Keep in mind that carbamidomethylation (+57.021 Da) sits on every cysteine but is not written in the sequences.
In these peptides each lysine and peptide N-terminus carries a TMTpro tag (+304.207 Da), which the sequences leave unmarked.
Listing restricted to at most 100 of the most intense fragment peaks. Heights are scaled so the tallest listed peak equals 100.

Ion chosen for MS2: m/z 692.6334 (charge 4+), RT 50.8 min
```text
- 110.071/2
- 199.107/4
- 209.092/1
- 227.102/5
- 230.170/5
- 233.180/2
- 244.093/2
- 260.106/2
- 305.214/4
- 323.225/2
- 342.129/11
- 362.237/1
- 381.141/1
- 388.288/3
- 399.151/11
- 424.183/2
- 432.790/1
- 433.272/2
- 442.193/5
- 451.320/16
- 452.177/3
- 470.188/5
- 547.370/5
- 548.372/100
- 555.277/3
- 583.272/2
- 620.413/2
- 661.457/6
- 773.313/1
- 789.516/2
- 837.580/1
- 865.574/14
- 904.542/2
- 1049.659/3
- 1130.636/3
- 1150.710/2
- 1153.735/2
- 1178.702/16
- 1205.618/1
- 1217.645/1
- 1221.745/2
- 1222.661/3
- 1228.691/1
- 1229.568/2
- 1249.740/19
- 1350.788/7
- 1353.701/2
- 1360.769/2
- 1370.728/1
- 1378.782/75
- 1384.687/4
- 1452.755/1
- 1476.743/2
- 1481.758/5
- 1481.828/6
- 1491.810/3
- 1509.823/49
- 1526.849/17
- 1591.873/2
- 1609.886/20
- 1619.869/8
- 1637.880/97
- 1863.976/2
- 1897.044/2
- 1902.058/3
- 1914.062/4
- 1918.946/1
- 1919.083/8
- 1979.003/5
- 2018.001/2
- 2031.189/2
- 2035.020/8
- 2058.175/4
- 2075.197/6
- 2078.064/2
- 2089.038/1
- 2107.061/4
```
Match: QKPSEAEMQPEDGALPK (high)
Modified residues: only the fixed ones
Formula: C102[13C]21H202N24[15N]6O38S
Precursor error: +0.0 ppm
Intensity explained: 81%
Backbone bonds with an ion: 13 of 16
From protein: A-kinase anchor protein 5 (Akap5, P24587)
Protein positions: 96-112
Protein's organism: Rattus norvegicus
Residues whose order the peaks leave open: P3-S4, P10-E11, G13-A14
Fragment annotation:
m/z 451.32: y1
m/z 548.37: y2
m/z 661.46: y3
m/z 789.52: y5
m/z 904.54: y6
m/z 1130.64: y8
m/z 433.27: b1
m/z 865.57: b2
m/z 1049.66: b4
m/z 1178.70: b5
m/z 1249.74: b6
m/z 1378.78: b7
m/z 1509.82: b8
m/z 1637.88: b9
m/z 1863.98: b11
m/z 1979.00: b12
m/z 2107.06: b14
m/z 1360.77: b7-H2O
m/z 1491.81: b8-H2O
m/z 1619.87: b9-H2O
m/z 2018.00: b13-H2O
m/z 2089.04: b14-H2O
m/z 837.58: a2
m/z 1150.71: a5
m/z 1221.75: a6
m/z 1350.79: a7
m/z 1481.83: a8
m/z 1609.89: a9
m/z 199.11: internal PE-CO
m/z 209.09: internal PE-H2O
m/z 227.10: internal PE
m/z 244.09: internal DGA
m/z 260.11: internal MQ
m/z 342.13: internal PED
m/z 399.15: internal PEDG
m/z 470.19: internal QPED
m/z 583.27: internal PEDGAL
m/z 305.21: intact tag

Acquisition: Species of origin: Rattus norvegicus. The sample: material: hippocampus; time: young adult (8 weeks old at start); tmt mix: ethanol gavage and water gavage rats; fraction: 22. The sample was digested using trypsin. The data come from Q Exactive HF.